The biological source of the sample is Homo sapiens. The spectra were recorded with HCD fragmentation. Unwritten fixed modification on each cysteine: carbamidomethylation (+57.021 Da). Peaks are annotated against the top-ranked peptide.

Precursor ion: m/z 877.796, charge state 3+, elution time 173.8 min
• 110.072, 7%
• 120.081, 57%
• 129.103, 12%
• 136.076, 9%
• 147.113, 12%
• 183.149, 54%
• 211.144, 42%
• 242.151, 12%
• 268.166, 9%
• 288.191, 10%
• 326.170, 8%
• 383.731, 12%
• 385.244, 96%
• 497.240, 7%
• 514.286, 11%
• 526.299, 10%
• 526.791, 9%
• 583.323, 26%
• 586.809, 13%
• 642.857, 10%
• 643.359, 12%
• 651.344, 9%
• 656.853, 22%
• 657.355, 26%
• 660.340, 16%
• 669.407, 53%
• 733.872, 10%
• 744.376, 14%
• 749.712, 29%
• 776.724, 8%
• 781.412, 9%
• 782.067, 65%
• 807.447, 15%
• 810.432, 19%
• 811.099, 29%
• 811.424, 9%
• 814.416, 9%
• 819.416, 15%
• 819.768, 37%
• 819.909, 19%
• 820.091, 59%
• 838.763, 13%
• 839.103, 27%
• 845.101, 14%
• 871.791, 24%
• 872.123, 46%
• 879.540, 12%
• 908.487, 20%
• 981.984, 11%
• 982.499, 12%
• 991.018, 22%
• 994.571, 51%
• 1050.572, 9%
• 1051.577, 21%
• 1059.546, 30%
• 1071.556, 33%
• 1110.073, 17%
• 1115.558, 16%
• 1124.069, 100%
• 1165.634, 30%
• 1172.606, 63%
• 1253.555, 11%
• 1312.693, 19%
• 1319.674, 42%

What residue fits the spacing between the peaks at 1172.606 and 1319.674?
The observed gap, 147.068, agrees with the residue mass of phenylalanine (F), 147.068.

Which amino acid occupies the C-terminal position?
V (valine).

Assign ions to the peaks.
{"288.191": "y3", "385.244": "y4", "514.286": "y5", "651.344": "y6", "807.447": "y7", "908.487": "y8", "1071.556": "y9", "1172.606": "y10", "586.809": "y10²⁺", "1319.674": "y11", "660.340": "y11²⁺", "733.872": "y12²⁺", "819.416": "y14²⁺", "981.984": "y17²⁺", "242.151": "b2", "669.407": "b6", "383.731": "b7²⁺", "879.540": "b8", "994.571": "b9", "1051.577": "b10", "526.299": "b10²⁺", "1165.634": "b11", "583.323": "b11²⁺", "1312.693": "b12", "656.853": "b12²⁺", "991.018": "b17²⁺", "1059.546": "b18²⁺", "1124.069": "b19²⁺", "982.499": "b17-NH3²⁺", "1115.558": "b19-NH3²⁺", "871.791": "prec-H2O³⁺", "872.123": "prec-NH3³⁺", "183.149": "IP-CO internal", "211.144": "IP internal", "268.166": "PIG internal", "326.170": "PID internal", "110.072": "immonium H", "120.081": "immonium F", "136.076": "immonium Y", "657.355": "b12²⁺ isotope"}

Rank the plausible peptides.
IQGRTIPIDGNFFTYTRHEPIGV
Match probability: 99%

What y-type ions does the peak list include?
y3, y4, y5, y6, y7, y8, y9, y10, y11, y12, y14 and y17.